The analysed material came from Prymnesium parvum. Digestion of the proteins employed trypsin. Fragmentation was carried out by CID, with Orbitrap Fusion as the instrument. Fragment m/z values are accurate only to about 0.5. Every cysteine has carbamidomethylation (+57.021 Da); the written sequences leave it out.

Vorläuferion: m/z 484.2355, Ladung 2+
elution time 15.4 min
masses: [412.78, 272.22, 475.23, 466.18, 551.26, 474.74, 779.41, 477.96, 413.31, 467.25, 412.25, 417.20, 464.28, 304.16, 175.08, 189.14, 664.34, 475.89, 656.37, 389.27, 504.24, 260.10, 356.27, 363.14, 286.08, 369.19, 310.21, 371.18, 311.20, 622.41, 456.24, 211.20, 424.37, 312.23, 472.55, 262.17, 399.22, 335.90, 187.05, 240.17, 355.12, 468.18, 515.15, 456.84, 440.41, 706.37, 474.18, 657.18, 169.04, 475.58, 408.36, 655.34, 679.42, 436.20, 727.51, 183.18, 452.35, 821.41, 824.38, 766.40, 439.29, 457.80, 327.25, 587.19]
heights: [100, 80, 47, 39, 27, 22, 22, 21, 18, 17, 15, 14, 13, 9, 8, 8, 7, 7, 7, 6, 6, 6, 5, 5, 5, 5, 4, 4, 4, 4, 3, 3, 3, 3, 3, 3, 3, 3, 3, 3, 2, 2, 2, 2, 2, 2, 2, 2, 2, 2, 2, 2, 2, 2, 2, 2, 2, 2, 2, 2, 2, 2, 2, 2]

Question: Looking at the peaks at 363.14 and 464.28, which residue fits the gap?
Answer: A difference of 101.14 is observed; it matches threonine (T), residue mass 101.05.

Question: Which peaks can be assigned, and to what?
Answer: {"175.08": "y1+", "189.14": "b2+", "262.17": "y2+", "286.08": "b3-H2O+", "304.16": "b3+", "363.14": "y3+", "399.22": "b4-H2O+", "417.20": "b4+", "464.28": "y4+", "475.23": "p-H2O++", "504.24": "b5+", "551.26": "y5+", "664.34": "y6+", "706.37": "b7+", "779.41": "y7+"}

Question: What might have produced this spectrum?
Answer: {"STDLSTTSR": "very strong, 99%"}

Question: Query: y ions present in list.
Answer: y1, y2, y3, y4, y5, y6 and y7.

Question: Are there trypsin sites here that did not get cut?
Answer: No site was missed.